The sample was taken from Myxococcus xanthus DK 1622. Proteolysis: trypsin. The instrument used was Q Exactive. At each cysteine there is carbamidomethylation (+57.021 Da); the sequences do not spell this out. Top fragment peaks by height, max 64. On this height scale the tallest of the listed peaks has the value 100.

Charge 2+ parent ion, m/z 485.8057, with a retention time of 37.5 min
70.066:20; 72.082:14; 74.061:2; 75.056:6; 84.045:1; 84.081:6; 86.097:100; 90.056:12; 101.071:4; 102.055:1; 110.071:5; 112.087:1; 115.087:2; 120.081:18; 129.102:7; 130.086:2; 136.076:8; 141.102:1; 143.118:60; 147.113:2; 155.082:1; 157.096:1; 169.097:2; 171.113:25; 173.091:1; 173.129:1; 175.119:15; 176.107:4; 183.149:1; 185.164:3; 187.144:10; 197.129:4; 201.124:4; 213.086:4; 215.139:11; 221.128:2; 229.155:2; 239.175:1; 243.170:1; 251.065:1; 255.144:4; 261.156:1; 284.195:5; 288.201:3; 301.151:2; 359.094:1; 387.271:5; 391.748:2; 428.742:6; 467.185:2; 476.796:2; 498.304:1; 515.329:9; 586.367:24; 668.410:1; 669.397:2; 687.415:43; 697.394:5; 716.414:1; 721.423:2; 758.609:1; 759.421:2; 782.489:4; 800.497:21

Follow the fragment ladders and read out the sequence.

In neutral form, the 2+ precursor at m/z 485.8057 has a mass of 969.597 Da.

y ions, from the C-terminus, starting at water plus a proton (19.018):
y1 175.119: +156.101 = R
y2 288.201: +113.082 = L/I
y3 387.271: +99.070 = V
y4 515.329: +128.058 = Q
y5 586.367: +71.038 = A
y6 687.415: +101.048 = T
y7 800.497: +113.082 = L/I
Difference between MH+ and the last y ion: 170.11 = possibly A + V, or G + L/I

From the N-terminus, the b series, with one proton (1.007) as its origin:
b2 171.113: +170.106 = possibly A + V, or G + L/I
b3 284.195: +113.082 = L/I

What the steps support is (170.106 Da)LTAQVLR; they leave the rest open. Leu and Ile weigh the same, so both are written L.

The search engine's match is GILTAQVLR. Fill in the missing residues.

Gap 170.106 -> GI (170.106)
Its calculated mass is 969.597 Da, and the precursor gives 969.597.

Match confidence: firm
Interpreted peaks: 175.119 -> y1 | 288.201 -> y2 | 387.271 -> y3 | 515.329 -> y4 | 586.367 -> y5 | 687.415 -> y6 | 800.497 -> y7 | 171.113 -> b2 | 284.195 -> b3 | 498.304 -> y4-17 | 669.397 -> y6-18 | 782.489 -> y7-18 | 391.748 -> y7-18^2 | 143.118 -> a2 | 476.796 -> prec-18^2 | 155.082 -> TA-18 internal | 173.091 -> TA internal | 187.144 -> LT-28 internal | 197.129 -> LT-18 internal | 215.139 -> LT internal | 301.151 -> TAQ internal | 72.082 -> immonium V | 74.061 -> immonium T | 84.045 -> immonium Q-17 | 86.097 -> immonium L/I | 101.071 -> immonium Q | 112.087 -> immonium R-17